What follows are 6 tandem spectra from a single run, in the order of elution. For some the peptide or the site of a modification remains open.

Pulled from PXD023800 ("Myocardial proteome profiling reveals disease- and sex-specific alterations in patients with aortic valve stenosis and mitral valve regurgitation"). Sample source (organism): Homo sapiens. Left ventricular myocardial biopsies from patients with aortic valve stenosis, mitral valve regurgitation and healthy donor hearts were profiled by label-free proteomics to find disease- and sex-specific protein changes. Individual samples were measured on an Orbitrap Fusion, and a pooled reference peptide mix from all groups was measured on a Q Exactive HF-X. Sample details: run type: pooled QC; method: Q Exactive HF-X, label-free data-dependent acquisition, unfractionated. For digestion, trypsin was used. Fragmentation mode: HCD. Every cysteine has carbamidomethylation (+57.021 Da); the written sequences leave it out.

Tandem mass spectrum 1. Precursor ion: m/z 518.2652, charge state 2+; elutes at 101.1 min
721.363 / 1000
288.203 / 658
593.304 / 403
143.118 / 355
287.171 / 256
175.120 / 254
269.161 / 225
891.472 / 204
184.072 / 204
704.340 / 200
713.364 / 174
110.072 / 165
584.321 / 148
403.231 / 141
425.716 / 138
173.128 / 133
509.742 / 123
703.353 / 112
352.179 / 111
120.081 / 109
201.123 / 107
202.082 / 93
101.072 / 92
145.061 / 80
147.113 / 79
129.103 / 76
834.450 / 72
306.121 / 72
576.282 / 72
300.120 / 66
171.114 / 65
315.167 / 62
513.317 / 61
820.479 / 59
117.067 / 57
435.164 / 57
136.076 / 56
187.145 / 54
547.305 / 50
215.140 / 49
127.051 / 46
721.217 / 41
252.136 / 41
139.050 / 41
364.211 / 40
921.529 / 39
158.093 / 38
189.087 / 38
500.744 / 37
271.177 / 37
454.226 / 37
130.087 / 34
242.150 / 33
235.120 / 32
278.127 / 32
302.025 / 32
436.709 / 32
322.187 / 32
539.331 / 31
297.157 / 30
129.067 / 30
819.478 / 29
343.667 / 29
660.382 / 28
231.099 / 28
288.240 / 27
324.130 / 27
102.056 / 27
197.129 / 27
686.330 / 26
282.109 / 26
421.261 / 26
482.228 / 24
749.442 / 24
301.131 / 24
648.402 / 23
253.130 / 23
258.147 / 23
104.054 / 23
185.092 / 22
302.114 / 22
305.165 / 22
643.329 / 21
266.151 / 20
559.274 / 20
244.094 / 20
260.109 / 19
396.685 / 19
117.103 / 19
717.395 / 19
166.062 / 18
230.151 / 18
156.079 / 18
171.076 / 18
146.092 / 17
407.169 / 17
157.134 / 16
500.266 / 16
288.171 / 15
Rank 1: GSGIQW(kyn)DLR
ID confidence: 90%
Precursor error: +1.3 ppm
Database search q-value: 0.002
What each peak is: y1 +R (175.120); y2 +L (288.203); y3 +D (403.231); y4 +W(kyn) (593.304); y4²⁺ (297.157); y5 +Q (721.363); y6 +I (834.450); y7 +G (891.472); b2 +GS (145.061); b3 +G (202.082); b4 +I (315.167); y1-NH3 (158.093); y2-NH3 (271.177); y4-NH3 (576.282); y5-H2O (703.353); y5-NH3 (704.340); y5-H2O²⁺ (352.179); b2-H2O (127.051); b3-H2O (184.072); a2 (117.067); a4 (287.171); internal GI-CO (143.118); internal GI (171.114); internal IQ (242.150); internal SGI (258.147); Q immonium (101.072)

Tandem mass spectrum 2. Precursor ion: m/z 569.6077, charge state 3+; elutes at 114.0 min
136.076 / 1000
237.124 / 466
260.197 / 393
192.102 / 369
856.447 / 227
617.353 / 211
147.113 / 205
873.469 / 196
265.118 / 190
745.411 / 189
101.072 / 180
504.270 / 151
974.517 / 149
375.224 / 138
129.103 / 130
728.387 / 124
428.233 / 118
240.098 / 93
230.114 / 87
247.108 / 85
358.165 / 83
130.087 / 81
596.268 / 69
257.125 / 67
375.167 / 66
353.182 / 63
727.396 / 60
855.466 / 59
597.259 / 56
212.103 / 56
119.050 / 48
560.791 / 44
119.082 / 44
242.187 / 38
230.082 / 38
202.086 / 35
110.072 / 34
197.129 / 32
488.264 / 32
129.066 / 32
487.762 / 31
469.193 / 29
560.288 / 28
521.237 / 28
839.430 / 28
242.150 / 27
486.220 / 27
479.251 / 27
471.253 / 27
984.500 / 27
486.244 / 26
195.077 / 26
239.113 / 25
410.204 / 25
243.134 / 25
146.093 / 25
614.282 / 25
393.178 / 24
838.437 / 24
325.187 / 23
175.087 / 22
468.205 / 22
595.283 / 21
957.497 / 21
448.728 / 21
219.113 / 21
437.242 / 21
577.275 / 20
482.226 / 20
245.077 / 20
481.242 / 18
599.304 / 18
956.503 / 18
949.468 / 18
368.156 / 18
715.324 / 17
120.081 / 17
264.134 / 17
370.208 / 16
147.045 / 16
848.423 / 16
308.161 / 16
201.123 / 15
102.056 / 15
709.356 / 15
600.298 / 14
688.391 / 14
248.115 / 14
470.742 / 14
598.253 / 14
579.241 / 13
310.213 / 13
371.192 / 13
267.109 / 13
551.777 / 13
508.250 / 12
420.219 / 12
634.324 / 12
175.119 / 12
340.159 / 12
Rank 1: HQ(deam)IQSYTCEIDALK
ID confidence: 65%
Other candidates: HQIQ(deam)SYTCEIDALK, probability 15%; another sequence or form, probability 20%
What each peak is, taking the likeliest candidate: y1 +K (147.113); y2 +L (260.197); y6 (688.391); y7 +C (848.423); y8 +T (949.468); b2 +HQ(deam) (267.109); b4 +IQ (508.250); b5 +S (595.283); y1-H2O (129.103); y1-NH3 (130.087); y2-H2O (242.187); b5-H2O (577.275); a2 (239.113); internal Q(deam)IQ (371.192); Q immonium (101.072); E immonium (102.056); H immonium (110.072); Y immonium (136.076)

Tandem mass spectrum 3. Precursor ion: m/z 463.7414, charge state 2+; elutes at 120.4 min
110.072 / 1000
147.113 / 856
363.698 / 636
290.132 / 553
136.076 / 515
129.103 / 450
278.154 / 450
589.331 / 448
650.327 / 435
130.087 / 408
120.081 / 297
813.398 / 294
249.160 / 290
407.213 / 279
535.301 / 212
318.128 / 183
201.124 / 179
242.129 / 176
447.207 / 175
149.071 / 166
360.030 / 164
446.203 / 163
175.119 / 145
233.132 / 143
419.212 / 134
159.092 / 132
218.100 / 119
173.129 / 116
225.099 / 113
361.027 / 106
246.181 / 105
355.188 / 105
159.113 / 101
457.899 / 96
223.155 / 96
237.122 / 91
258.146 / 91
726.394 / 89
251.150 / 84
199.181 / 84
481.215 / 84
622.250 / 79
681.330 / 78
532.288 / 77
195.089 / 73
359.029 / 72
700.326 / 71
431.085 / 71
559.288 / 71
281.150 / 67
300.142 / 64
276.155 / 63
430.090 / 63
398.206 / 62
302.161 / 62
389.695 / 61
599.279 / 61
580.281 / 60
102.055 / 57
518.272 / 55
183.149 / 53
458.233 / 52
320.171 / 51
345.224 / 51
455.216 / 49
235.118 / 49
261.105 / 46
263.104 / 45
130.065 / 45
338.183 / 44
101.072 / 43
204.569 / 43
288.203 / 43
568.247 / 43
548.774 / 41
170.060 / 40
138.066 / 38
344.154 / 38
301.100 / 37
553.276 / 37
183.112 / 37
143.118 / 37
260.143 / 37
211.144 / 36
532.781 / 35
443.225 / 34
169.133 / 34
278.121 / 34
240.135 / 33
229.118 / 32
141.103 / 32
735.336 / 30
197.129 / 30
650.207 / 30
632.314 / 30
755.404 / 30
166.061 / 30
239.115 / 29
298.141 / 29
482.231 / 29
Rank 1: LYDW(kyn)GLR
ID confidence: 75%
Other candidates: another sequence or form, probability 25%
What each peak is: y1 +R (175.119); y2 +L (288.203); y3 +G (345.224); y4 +W(kyn) (535.301); y5 +D (650.327); y6 +Y (813.398); y4-NH3 (518.272); y5-H2O (632.314); a2 (249.160); Y immonium (136.076); W immonium (159.092)

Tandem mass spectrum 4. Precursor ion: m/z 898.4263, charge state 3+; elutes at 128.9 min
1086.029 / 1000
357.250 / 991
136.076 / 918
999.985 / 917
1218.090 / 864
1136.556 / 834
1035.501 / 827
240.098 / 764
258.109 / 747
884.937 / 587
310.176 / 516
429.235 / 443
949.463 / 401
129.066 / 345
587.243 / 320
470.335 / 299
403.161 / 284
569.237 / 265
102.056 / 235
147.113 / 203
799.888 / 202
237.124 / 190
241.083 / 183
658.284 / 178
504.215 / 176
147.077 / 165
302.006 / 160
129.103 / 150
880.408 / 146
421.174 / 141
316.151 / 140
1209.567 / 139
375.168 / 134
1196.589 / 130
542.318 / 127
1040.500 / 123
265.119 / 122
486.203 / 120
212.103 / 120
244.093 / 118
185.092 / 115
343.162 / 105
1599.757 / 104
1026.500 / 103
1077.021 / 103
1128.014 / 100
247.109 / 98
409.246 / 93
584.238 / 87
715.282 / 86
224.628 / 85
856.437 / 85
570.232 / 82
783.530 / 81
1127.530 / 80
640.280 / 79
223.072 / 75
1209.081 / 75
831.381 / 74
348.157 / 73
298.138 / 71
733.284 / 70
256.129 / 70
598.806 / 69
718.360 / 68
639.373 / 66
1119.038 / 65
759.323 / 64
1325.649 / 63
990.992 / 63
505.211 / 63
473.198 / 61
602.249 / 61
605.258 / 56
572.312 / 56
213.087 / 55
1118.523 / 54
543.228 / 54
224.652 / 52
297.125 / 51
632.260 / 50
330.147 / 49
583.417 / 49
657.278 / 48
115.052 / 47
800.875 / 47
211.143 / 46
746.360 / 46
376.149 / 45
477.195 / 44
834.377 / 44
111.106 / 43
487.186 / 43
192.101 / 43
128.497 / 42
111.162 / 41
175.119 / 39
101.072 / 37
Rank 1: EQYTTATEGICIERPENQYVYK at M+1
ID confidence: 99%
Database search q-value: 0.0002
What each peak is: y1 +K (147.113); y2 +Y (310.176); y3 +V (409.246); y4 +Y (572.312); y8 (1040.500); y9 +R (1196.589); y9²⁺ (598.806); y10 +E (1325.649); y12²⁺ +CI (799.888); y13²⁺ +I (856.437); y14²⁺ +G (884.937); y15²⁺ +E (949.463); y16²⁺ +T (999.985); y17²⁺ +A (1035.501); y18²⁺ +T (1086.029); y19²⁺ +T (1136.556); y20²⁺ +Y (1218.090); b2 +EQ (258.109); b3 +Y (421.174); y1-H2O (129.103); y2-NH3²⁺ (147.077); y16-H2O²⁺ (990.992); y17-H2O²⁺ (1026.500); y18-H2O²⁺ (1077.021); y19-H2O²⁺ (1127.530); y20-H2O²⁺ (1209.081); y20-NH3²⁺ (1209.567); b2-H2O (240.098); b2-NH3 (241.083); b3-H2O (403.161); b4-H2O (504.215); b5-H2O (605.258); a1 (102.056); internal YT-CO (237.124); internal EN (244.093); internal YT-H2O (247.109); internal YT (265.119); Q immonium (101.072); Y immonium (136.076)

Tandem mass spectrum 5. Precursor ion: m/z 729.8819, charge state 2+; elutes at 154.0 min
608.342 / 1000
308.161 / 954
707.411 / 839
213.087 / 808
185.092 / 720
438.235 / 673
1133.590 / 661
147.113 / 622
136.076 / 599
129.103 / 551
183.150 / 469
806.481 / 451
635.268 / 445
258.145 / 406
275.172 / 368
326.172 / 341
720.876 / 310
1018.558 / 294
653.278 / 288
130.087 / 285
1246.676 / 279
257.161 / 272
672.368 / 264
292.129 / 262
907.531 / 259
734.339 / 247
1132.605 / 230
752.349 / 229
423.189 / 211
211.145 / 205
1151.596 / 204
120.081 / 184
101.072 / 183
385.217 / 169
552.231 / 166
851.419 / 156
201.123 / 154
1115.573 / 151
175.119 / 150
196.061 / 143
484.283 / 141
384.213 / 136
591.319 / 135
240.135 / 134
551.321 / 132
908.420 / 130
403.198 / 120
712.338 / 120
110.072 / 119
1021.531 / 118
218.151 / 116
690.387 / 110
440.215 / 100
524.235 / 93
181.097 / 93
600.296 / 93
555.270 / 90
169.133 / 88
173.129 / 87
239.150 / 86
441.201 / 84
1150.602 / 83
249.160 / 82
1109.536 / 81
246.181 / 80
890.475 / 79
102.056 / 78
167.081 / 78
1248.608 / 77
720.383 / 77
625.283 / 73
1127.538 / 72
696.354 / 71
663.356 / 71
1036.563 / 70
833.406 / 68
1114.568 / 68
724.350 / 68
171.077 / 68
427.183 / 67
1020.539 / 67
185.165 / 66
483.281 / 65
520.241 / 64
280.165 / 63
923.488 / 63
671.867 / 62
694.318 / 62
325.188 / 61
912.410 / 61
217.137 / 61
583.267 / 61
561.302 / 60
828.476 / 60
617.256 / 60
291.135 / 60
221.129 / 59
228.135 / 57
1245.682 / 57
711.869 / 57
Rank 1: DPLN(-nh3)ETVVGLYQK
ID confidence: 75%
Other candidates: another sequence or form, probability 25%
What each peak is: y1 +K (147.113); y2 +Q (275.172); y3 +Y (438.235); y4 +L (551.321); y5 +G (608.342); y6 +V (707.411); y7 +V (806.481); y8 +T (907.531); y9 +E (1036.563); y10 +N(-nh3) (1133.590); y11 +L (1246.676); y12²⁺ +P (672.368); b2 +DP (213.087); b3 +L (326.172); b4 +N(-nh3) (423.189); b5 +E (552.231); b6 +T (653.278); b7 +V (752.349); b8 +V (851.419); b10 +GL (1021.531); y1-H2O (129.103); y1-NH3 (130.087); y2-H2O (257.161); y2-NH3 (258.145); y5-NH3 (591.319); y6-NH3 (690.387); y9-H2O (1018.558); y10-H2O (1115.573); y12-H2O²⁺ (663.356); b3-H2O (308.161); b6-H2O (635.268); b7-H2O (734.339); b8-H2O (833.406); a2 (185.092); a5 (524.235); a6 (625.283); a7 (724.350); precursor-H2O²⁺ (720.876); internal TV-CO (173.129); internal PL-CO (183.150); internal TV (201.123); internal PL (211.145); internal YQ (292.129); internal N(-nh3)ETV (427.183); internal LN(-nh3)ET (441.201); Q immonium (101.072); E immonium (102.056); Y immonium (136.076)

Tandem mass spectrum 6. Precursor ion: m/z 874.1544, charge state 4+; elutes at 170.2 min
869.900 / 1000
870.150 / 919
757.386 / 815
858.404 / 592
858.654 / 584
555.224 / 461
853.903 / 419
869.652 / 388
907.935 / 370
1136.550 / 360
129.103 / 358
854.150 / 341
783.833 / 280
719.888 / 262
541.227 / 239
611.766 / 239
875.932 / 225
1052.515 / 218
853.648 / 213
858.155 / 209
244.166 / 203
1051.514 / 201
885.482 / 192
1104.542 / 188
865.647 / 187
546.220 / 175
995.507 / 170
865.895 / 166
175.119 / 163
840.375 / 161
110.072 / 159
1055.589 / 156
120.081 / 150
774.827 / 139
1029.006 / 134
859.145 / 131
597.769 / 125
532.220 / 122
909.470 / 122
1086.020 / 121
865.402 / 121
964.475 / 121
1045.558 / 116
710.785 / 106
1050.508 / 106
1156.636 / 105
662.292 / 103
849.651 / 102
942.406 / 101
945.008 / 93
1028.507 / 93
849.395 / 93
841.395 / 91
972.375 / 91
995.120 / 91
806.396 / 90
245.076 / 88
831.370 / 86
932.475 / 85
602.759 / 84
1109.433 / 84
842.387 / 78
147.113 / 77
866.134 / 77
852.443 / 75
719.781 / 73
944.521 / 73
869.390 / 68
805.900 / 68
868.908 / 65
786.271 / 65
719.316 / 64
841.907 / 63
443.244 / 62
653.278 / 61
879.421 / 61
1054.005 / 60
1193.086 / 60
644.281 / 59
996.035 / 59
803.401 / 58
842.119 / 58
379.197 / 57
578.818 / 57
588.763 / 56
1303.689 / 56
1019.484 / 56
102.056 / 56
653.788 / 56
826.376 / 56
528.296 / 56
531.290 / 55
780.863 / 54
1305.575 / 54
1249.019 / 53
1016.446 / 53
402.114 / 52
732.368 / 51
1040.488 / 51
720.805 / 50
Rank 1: EGSTHNW(diox)QHITDQIGM(ox)FCFTGLKPEQVER
ID confidence: 80%
Other candidates: another sequence or form, probability 20%
What each peak is: y1 +R (175.119); y4 +QVE (531.290); y6 +PE (757.386); y6²⁺ (379.197); y7 +K (885.482); y7²⁺ (443.244); y9 +GL (1055.589); y9²⁺ (528.296); y10 +T (1156.636); y10²⁺ (578.818); y11 +F (1303.689); y12²⁺ +C (732.368); y13²⁺ +F (805.900); y14²⁺ +M(ox) (879.421); y15²⁺ +G (907.935); y16²⁺ +I (964.475); y17²⁺ +Q (1028.507); y18²⁺ +D (1086.020); y19²⁺ +T (1136.550); y20²⁺ +I (1193.086); y25³⁺ (1040.488); b8 (972.375); b9 +H (1109.433); b9²⁺ (555.224); b10²⁺ +I (611.766); b11²⁺ +T (662.292); b13²⁺ +DQ (783.833); b14²⁺ +I (840.375); b16²⁺ +GM(ox) (942.406); y15-CH4SO²⁺ (875.932); y16-CH4SO²⁺ (932.475); y19-CH4SO²⁺ (1104.542); b9-H2O²⁺ (546.220); b10-H2O²⁺ (602.759); b11-H2O (1305.575); b11-H2O²⁺ (653.278); b13-H2O²⁺ (774.827); b14-H2O²⁺ (831.370); a1 (102.056); precursor-CH4SO⁴⁺ (858.155); precursor-H2O⁴⁺ (869.652); precursor-NH3⁴⁺ (869.900); H immonium (110.072); F immonium (120.081); y13²⁺ 13C (806.396); precursor-CH4SO⁴⁺ 13C (858.404); precursor-CH4SO⁴⁺ 13C2 (858.654); precursor-NH3⁴⁺ 13C (870.150); y17²⁺ 13C (1029.006)